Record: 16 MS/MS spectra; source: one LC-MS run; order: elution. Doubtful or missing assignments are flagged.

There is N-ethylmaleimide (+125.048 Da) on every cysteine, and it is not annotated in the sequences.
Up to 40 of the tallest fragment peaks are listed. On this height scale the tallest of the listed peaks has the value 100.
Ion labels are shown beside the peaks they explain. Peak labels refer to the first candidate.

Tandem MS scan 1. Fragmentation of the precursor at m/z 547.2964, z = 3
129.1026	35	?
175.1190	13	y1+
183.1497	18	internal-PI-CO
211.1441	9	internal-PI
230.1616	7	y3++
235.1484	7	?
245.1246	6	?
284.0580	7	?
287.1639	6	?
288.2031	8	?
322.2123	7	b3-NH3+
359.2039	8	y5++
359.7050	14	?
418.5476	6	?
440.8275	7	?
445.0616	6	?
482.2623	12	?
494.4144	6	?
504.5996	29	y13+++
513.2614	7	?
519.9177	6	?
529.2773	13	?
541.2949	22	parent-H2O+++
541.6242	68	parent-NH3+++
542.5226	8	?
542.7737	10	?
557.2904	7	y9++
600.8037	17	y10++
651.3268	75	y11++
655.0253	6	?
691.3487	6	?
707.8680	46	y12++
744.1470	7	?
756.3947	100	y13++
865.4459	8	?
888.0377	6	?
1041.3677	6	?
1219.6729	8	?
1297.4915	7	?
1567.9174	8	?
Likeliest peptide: KPITSSPPDEEKRR
Est. probability: 99%
Error: -1.0 ppm
Intensity explained: 65%
Observed mass: 1638.867 Da

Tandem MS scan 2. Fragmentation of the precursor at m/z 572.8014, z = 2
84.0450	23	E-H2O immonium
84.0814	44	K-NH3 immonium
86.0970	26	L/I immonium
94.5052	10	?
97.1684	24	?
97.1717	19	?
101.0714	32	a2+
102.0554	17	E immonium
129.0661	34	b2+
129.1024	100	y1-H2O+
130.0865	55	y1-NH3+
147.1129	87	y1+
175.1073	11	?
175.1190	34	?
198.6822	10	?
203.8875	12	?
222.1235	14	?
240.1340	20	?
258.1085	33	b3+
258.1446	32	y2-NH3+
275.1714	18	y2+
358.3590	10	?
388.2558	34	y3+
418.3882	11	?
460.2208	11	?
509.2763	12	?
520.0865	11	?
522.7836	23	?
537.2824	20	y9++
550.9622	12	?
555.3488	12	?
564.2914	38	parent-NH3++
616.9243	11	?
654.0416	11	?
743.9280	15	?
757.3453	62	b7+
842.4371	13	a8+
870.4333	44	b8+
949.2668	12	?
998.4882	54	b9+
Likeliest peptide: AGEVERDIQK
Est. probability: 95%
Error: -0.1 ppm
Intensity explained: 72%
Observed mass: 1143.588 Da

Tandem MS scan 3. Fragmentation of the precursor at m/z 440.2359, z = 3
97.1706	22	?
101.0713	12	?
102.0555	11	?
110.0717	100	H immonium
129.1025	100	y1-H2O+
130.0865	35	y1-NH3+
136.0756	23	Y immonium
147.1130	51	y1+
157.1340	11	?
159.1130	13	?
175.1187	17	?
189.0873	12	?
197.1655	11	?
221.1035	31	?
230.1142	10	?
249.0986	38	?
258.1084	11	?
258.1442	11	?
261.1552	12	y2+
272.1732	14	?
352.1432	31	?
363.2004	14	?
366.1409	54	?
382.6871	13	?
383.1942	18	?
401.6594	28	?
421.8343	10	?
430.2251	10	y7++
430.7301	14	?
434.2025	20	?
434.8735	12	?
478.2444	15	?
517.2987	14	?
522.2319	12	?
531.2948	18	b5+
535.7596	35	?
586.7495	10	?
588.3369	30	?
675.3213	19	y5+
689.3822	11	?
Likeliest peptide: KIAM(ox)AIYNHNK
Est. probability: 80%
Observed mass: 1317.686 Da

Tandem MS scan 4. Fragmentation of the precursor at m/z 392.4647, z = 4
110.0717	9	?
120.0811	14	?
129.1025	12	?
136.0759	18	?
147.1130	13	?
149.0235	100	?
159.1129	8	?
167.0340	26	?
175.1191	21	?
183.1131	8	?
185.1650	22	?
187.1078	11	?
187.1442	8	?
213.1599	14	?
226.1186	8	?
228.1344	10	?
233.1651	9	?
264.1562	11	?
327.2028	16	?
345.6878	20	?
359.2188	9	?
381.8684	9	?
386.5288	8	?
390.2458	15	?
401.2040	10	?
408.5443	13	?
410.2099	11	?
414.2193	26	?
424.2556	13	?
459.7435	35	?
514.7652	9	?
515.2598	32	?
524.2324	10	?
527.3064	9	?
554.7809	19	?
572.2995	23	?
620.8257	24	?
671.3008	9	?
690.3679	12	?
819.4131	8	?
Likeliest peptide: no reliable match
Observed mass: 1565.830 Da

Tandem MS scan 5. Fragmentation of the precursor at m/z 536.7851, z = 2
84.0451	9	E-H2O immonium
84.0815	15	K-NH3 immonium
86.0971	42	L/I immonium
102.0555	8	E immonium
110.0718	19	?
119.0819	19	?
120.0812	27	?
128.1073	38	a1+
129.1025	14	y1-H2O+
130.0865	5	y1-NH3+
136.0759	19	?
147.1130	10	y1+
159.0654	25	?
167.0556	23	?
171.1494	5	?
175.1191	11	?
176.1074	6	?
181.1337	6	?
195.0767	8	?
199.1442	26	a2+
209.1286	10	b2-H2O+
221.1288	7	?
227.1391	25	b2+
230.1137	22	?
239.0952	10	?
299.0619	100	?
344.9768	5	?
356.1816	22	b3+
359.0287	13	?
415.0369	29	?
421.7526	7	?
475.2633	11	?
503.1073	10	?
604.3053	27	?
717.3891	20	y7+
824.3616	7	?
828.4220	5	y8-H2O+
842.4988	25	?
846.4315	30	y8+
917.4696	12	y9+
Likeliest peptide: (ac)-LAEKNAEGAK
Est. probability: 80%
Observed mass: 1071.556 Da

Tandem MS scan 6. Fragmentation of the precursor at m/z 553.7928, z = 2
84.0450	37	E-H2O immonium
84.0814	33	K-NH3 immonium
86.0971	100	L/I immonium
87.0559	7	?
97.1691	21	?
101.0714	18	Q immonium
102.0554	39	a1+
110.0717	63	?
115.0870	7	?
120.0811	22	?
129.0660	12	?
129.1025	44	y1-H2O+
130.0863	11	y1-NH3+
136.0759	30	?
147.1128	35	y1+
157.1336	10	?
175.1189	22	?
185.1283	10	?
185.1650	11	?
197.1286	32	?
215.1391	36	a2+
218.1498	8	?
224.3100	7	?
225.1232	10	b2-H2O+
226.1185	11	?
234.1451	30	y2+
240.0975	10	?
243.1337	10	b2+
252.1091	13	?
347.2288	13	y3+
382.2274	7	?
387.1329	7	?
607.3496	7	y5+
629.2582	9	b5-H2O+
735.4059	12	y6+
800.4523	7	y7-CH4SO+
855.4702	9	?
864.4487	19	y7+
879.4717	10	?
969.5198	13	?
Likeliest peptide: EIEQM(ox)LLSK
Est. probability: 95%
Error: +1.9 ppm
Intensity explained: 58%
Observed mass: 1105.571 Da

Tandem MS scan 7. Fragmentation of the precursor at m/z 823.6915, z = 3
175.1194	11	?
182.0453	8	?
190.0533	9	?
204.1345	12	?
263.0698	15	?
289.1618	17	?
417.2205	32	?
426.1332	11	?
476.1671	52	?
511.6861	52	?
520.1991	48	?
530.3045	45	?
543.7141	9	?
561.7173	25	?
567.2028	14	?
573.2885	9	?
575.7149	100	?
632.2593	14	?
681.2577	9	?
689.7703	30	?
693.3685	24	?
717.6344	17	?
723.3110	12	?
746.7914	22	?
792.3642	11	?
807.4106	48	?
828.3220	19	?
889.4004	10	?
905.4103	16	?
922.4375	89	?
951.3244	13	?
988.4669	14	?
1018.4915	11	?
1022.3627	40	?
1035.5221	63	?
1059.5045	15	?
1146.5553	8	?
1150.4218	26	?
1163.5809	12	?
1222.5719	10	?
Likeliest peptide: none found
Observed mass: 2468.053 Da

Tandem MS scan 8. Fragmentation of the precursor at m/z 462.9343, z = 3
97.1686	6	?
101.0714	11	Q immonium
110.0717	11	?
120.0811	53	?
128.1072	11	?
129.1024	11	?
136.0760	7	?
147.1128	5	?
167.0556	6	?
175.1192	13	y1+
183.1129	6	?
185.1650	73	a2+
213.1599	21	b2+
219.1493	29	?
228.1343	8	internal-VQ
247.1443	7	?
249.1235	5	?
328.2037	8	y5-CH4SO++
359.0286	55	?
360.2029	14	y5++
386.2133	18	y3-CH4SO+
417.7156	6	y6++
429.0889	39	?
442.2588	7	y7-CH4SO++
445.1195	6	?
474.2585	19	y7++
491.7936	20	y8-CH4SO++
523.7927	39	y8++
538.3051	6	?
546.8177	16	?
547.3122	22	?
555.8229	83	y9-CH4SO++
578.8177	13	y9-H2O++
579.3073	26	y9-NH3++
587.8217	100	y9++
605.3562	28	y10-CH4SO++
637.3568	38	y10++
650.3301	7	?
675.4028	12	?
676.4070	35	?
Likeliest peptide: IVQVIDRLM(ox)QR
Est. probability: 99%
Error: -0.2 ppm
Intensity explained: 61%
Observed mass: 1385.781 Da

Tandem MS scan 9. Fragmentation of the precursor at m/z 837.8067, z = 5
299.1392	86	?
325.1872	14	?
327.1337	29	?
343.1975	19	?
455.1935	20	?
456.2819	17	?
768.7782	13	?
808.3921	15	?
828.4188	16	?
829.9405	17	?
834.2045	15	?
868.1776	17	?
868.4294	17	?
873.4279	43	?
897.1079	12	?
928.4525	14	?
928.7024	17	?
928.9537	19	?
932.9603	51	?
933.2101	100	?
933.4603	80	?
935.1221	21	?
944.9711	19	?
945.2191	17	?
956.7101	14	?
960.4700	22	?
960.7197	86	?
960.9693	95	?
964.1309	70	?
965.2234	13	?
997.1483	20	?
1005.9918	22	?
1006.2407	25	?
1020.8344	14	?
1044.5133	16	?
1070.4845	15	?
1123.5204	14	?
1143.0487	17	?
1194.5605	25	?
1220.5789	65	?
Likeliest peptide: no peptide assigned
Observed mass: 4183.997 Da

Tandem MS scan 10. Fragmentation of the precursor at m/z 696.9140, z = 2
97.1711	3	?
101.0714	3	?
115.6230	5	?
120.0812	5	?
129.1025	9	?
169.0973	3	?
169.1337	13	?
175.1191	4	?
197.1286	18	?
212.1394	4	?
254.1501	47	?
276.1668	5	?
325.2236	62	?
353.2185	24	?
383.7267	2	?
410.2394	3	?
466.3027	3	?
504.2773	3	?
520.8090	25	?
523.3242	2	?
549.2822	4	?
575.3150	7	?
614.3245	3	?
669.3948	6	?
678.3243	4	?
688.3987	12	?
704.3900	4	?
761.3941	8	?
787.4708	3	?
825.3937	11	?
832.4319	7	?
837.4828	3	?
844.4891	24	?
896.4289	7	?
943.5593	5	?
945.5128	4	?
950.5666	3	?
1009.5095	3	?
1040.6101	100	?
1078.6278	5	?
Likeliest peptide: no reliable match
Observed mass: 1391.813 Da
Part of the spectrum fits: KTPLTQPALQLAFEQVM(ox)R/3 at m/z 696.38, with y1+ 175.1191, y4+ 549.2822, b6+ 669.3948, y5+ 678.3243, y6+ 825.3937, b8+ 837.4828, y7+ 896.4289, b9+ 950.5666, y8+ 1009.5095, b10+ 1078.6278

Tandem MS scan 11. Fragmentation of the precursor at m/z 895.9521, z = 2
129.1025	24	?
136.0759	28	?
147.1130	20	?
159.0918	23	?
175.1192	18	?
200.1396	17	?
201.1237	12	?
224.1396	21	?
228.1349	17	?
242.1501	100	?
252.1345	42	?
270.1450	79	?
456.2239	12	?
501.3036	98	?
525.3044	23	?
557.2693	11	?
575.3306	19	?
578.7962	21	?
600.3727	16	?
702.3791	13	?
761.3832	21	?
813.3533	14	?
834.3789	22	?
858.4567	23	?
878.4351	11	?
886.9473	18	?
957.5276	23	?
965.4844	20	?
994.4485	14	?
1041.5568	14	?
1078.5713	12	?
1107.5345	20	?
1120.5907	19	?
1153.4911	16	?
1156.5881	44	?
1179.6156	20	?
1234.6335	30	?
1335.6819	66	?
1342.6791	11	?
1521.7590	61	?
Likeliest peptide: none found
Observed mass: 1789.890 Da

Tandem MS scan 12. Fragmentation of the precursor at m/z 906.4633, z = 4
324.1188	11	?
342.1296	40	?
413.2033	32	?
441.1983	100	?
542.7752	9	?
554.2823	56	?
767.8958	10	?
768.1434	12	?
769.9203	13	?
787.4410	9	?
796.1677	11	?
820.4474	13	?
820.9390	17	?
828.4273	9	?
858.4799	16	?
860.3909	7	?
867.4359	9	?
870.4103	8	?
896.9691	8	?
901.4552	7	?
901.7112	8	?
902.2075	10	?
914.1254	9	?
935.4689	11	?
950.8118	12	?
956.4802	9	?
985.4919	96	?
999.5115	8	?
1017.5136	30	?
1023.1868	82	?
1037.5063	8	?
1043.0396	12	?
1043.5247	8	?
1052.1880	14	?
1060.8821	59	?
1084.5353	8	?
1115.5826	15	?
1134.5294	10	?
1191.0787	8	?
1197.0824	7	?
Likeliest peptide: unassigned
Observed mass: 3621.824 Da

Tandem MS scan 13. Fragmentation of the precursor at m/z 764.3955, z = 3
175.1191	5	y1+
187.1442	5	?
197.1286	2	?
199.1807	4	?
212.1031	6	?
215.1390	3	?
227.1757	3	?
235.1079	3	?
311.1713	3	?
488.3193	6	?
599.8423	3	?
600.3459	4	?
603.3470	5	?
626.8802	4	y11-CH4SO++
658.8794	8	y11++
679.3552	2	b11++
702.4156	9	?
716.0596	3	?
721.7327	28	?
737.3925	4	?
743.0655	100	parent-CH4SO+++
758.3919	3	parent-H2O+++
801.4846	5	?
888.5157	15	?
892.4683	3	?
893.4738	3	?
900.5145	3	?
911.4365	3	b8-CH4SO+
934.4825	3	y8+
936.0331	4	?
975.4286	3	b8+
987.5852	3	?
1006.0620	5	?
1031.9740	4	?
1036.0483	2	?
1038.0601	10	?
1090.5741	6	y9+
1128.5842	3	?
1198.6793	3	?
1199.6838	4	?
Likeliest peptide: RWPSSVM(ox)DLLRPTFPGM(ox)LR
Est. probability: 60%
Observed mass: 2290.165 Da
Likely interfering peptide: LTGM(ox)AFRVPTPNVSVVDLTVR/3 at m/z 763.42, with b2+ 215.1390, y4+ 488.3193, y5+ 603.3470, y6+ 702.4156, y7+ 801.4846, y8+ 888.5157, b8+ 892.4683, y9+ 987.5852, y11+ 1198.6793

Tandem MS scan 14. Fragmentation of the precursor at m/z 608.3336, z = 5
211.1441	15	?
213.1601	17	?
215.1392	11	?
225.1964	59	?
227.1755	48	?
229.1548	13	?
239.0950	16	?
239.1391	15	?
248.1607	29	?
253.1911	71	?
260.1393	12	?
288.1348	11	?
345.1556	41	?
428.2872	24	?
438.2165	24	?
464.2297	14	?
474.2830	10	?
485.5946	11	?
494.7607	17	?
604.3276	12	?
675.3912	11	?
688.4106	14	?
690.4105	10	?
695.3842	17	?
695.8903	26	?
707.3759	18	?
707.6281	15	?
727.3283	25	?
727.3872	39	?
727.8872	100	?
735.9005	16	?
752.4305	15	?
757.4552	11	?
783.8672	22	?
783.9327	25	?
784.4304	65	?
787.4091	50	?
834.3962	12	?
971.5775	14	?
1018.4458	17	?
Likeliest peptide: unassigned
Observed mass: 3036.632 Da

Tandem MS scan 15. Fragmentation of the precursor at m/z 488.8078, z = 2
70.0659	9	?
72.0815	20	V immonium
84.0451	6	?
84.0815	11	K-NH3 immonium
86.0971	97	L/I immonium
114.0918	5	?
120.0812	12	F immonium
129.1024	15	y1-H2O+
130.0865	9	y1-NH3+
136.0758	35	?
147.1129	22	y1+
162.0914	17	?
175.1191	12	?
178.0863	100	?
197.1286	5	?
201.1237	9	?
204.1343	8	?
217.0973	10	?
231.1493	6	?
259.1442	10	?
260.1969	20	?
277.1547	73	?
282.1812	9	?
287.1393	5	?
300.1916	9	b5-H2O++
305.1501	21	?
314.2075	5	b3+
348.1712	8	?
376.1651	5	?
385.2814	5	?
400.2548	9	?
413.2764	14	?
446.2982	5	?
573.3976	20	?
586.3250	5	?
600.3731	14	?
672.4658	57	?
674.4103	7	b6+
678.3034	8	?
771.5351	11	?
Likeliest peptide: IVTRFGRK
Est. probability: 50%
Observed mass: 975.601 Da

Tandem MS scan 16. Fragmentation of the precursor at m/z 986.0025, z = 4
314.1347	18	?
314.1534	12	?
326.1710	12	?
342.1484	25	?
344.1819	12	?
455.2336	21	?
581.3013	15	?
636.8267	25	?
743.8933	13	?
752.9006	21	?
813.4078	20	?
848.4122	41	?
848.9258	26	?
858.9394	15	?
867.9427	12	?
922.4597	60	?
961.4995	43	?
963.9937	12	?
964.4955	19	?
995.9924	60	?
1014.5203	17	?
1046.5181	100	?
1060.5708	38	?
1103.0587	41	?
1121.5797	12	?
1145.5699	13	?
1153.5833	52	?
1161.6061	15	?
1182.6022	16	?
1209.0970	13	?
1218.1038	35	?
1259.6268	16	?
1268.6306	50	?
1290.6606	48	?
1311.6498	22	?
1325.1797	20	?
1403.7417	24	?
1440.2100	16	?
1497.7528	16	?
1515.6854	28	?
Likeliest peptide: no confident match
Observed mass: 3939.981 Da

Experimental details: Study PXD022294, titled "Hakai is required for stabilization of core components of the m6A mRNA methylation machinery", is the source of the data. Organism(s): Drosophila melanogaster. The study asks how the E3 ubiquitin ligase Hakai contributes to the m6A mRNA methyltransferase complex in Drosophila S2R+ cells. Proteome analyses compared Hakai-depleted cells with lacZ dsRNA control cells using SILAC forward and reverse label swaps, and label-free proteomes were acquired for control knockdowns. Sample details: strain: S2R+; material: cells; genotype: control knockdown (lacZ dsRNA). For digestion, trypsin was used. Data were collected with HCD fragmentation on Q Exactive Plus.